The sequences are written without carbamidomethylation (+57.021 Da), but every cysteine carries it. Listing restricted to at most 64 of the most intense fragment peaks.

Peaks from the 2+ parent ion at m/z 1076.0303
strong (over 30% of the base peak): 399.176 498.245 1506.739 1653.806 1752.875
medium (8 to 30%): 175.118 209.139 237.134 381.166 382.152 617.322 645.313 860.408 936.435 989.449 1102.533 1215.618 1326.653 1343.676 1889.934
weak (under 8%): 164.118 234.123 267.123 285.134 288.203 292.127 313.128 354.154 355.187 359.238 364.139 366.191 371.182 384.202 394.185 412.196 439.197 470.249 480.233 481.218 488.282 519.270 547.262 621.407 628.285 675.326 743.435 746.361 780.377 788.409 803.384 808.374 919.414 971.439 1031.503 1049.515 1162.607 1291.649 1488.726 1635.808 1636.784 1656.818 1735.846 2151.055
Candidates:
  NFHVFYQLLEGGEEEALR (confidence 99%)
PTMs: none
Theoretical neutral mass: 2150.0433 Da
Error: +1.3 ppm
Matched intensity: 94%
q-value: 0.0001
Organism: Rattus norvegicus
Neutral mass: 2150.046 Da
Order not shown by the fragments: N1-F2
Fragment ions: [(175.118, "y1"), (209.139, "internal-HV-CO"), (234.123, "a2"), (237.134, "internal-HV"), (285.134, "internal-FH"), (288.203, "y2"), (292.127, "internal-YQ"), (359.238, "y3"), (371.182, "a3"), (381.166, "b3-H2O"), (382.152, "b3-NH3"), (384.202, "internal-FHV"), (399.176, "b3"), (439.197, "internal-FYQ"), (470.249, "a4"), (480.233, "b4-H2O"), (481.218, "b4-NH3"), (488.282, "y4"), (498.245, "b4"), (547.262, "internal-HVFY"), (617.322, "y5"), (628.285, "b5-NH3"), (645.313, "b5"), (746.361, "y6"), (780.377, "a6"), (803.384, "y7"), (808.374, "b6"), (860.408, "y8"), (919.414, "b7-NH3"), (936.435, "b7"), (971.439, "y9-H2O"), (989.449, "y9"), (1031.503, "b8-H2O"), (1049.515, "b8"), (1102.533, "y10"), (1162.607, "b9"), (1215.618, "y11"), (1291.649, "b10"), (1326.653, "y12-NH3"), (1343.676, "y12"), (1488.726, "y13-H2O"), (1506.739, "y13"), (1635.808, "y14-H2O"), (1636.784, "y14-NH3"), (1653.806, "y14"), (1735.846, "y15-NH3"), (1752.875, "y15"), (1889.934, "y16"), (2151.055, "precursor")]

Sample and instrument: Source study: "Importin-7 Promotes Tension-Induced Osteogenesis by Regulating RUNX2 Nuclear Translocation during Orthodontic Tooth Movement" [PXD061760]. The material is from Rattus norvegicus. Experimental condition: material: bone marrow mesenchymal stem cells (lysate); pull-down: anti-IPO7 antibody; extract: immunoprecipitate. The digest was prepared with trypsin. The experiment used Q Exactive as its mass spectrometer. The peak lists were processed by MaxQuant, which moves fragments of known charge to their 1+ m/z.